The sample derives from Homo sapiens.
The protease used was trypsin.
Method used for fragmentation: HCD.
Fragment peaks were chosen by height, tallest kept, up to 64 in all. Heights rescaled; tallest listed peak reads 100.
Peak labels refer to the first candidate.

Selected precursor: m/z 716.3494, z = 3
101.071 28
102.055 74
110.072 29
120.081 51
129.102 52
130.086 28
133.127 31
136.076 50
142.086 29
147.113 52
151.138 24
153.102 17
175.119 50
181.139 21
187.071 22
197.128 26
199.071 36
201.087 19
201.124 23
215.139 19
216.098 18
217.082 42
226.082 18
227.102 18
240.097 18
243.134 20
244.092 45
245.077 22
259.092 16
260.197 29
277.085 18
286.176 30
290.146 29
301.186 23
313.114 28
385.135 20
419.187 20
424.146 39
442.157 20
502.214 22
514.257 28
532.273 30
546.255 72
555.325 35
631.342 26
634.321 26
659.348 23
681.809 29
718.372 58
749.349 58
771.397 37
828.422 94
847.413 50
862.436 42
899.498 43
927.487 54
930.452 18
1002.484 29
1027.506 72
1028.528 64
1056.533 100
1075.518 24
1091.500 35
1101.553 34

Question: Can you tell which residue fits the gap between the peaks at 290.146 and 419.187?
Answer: The gap comes to 129.041. The residue that fits is glutamate (E), residue mass 129.043.

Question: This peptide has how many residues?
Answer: Its length is 19 residues.

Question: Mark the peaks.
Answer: 175.119 -> y1; 290.146 -> y2; 419.187 -> y3; 532.273 -> y4; 631.342 -> y5; 718.372 -> y6; 847.413 -> y7; 1091.500 -> y9; 546.255 -> y9^2; 555.325 -> b5; 771.397 -> b7; 828.422 -> b8; 927.487 -> b9; 1056.533 -> b10; 514.257 -> y4-H2O; 930.452 -> y8-CH4SO; 1027.506 -> y9-CH4SO; 899.498 -> a9; 102.055 -> E immonium

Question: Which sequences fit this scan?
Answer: LRAVDTDGVEPM(+15.99)ESVLEDR, probability 99%

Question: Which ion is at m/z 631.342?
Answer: The ion observed at m/z 631.342 is y5. It represents the last 5 residues (VLEDR), charge 1+.

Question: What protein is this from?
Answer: Glutamyl-tRNA(Gln) amidotransferase subunit C, mitochondrial (GATC, O43716), residues 67 to 85.

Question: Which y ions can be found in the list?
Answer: y1, y2, y3, y4, y5, y6, y7 and y9.